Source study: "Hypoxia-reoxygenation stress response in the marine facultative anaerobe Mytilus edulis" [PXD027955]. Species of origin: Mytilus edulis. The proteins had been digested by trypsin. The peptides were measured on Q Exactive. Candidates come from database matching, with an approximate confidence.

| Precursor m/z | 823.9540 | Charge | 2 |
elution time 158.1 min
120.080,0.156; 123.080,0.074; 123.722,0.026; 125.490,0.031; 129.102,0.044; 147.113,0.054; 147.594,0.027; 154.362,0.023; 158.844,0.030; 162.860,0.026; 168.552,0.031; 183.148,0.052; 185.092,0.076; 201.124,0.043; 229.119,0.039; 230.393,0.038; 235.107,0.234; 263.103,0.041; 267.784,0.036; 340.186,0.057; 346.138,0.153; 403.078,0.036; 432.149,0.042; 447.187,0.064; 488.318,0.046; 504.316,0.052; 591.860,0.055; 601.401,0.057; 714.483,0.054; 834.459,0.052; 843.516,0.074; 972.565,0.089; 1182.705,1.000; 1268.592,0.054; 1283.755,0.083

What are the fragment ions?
{"immonium F": 120.080, "int(TV)": 201.124, "a2": 235.107, "b2": 263.103, "int(PLE)": 340.186, "b3-H2O": 346.138, "b4-H2O": 447.187, "y4": 488.318, "y10²⁺": 591.860, "y5": 601.401, "y6": 714.483, "y7": 843.516, "y8": 972.565, "y10": 1182.705, "y11": 1283.755}

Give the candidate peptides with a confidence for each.
DFTTPLEELLTVLR
Assignment confidence: secure, 99%